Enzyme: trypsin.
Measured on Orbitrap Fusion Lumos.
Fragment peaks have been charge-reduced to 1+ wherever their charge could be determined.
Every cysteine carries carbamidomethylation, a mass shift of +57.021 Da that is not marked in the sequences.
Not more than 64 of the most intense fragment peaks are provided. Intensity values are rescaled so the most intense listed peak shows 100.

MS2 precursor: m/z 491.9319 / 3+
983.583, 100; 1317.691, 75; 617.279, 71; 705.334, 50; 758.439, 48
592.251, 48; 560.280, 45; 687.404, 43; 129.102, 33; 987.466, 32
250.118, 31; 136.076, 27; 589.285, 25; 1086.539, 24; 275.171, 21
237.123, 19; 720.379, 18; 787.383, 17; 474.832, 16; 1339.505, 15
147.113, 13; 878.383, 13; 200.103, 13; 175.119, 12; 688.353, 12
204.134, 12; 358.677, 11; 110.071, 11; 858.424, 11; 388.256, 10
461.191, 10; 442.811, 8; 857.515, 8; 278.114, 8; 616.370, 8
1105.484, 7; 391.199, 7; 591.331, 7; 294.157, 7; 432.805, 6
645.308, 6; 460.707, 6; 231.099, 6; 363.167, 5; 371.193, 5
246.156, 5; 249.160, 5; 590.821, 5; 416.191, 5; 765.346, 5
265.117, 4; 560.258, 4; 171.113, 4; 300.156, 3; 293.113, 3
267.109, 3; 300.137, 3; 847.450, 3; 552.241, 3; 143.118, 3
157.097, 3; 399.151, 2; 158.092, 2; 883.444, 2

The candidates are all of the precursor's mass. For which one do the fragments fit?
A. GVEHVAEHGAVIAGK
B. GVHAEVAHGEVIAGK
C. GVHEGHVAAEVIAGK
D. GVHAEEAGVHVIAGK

The answer is C.

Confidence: high
Explained peaks:
147.113: y1
204.134: y2
275.171: y3
388.256: y4
616.370: y6
687.404: y7
758.439: y8
857.515: y9
590.821: y12(2+)
1317.691: y13
157.097: b2
294.157: b3
617.279: b6
358.677: b7(2+)
787.383: b8
858.424: b9
987.466: b10
1086.539: b11
300.137: b6-H2O(2+)
129.102: a2
589.285: a6
143.118: internal-VA-CO
171.113: internal-VA
267.109: internal-HE
300.156: internal-AEV
371.193: internal-VAAE
461.191: internal-HEGH
110.071: immonium H